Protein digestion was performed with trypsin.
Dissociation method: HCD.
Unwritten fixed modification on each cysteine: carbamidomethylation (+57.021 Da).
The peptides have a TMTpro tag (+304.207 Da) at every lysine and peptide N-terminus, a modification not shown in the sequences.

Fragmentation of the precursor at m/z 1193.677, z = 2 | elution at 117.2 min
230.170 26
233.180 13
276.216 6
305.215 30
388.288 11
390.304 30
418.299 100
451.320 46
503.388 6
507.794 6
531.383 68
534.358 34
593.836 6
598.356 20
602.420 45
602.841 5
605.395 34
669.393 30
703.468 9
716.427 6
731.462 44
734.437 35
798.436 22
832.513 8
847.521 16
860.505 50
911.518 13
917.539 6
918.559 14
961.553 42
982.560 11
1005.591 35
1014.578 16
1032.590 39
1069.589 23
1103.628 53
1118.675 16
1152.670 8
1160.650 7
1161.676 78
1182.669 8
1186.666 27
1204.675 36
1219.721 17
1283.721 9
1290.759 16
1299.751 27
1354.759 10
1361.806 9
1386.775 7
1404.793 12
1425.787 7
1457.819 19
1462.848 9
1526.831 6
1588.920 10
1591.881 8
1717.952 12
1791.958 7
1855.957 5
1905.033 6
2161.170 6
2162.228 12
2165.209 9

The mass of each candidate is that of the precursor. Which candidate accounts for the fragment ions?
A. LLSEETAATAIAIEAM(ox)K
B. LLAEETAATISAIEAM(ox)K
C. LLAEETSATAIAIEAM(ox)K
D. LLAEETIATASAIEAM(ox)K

Select B (LLAEETAATISAIEAM(ox)K).

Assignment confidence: 99%
Fragment assignments:
  451.320 y1+
  598.356 y2+
  669.393 y3+
  798.436 y4+
  911.518 y5+
  982.560 y6+
  1069.589 y7+
  1182.669 y8+
  1283.721 y9+
  1354.759 y10+
  1425.787 y11+
  1526.831 y12+
  1855.957 y15+
  418.299 b1+
  531.383 b2+
  602.420 b3+
  731.462 b4+
  860.505 b5+
  961.553 b6+
  1032.590 b7+
  1103.628 b8+
  1204.675 b9+
  1404.793 b11+
  1588.920 b13+
  1717.952 b14+
  534.358 y2-CH4SO+
  605.395 y3-CH4SO+
  734.437 y4-CH4SO+
  847.521 y5-CH4SO+
  918.559 y6-CH4SO+
  1005.591 y7-CH4SO+
  1118.675 y8-CH4SO+
  1219.721 y9-CH4SO+
  1290.759 y10-CH4SO+
  1462.848 y12-CH4SO+
  1591.881 y13-CH4SO+
  1791.958 y15-CH4SO+
  1014.578 b7-H2O+
  1186.666 b9-H2O+
  1299.751 b10-H2O+
  1386.775 b11-H2O+
  1457.819 b12-H2O+
  390.304 a1+
  503.388 a2+
  703.468 a4+
  832.513 a5+
  1161.676 precursor-CH4SO++
  305.215 intact tag